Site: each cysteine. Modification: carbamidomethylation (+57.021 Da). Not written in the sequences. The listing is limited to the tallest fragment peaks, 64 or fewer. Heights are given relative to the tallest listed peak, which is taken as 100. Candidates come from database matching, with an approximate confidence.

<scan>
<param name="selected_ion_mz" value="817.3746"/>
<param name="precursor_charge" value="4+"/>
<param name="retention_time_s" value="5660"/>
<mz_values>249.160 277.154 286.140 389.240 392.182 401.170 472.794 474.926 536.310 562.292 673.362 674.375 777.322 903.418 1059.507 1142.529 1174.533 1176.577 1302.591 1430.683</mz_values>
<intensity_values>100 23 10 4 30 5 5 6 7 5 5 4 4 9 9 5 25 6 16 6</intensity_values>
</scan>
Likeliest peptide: YIDVADPNNEKASSSSSAGAGAN[Deamidated]GVDDHFLEK (90%)
Modified residues: deamidation on N23; Molecular formula: C137H208N38O55; Precursor error: +1.4 ppm; Share of listed intensity explained: 85%; Protein: Uncharacterized protein (LtaPh_2719700, A0A640KKQ5); Residues: 1022-1053; Protein's organism: Leishmania tarentolae; Residues whose order the peaks leave open: Y1-I2, V4-A5, D6-A20, G21-A22, G24-V25, L30-K32
Peak annotations: a2 249.160, b2 277.154, internal-DVA 286.140, y3 389.240, b3 392.182, y4 536.310, b5 562.292, y5 673.362, y7 903.418, y9 1059.507, y10 1174.533, y12 1302.591

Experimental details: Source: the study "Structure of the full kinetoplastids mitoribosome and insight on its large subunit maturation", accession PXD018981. The study's record names Leishmania tarentolae and Trypanosoma cruzi cruzi. The proteins underwent trypsin digestion. The peptides were measured on Q Exactive.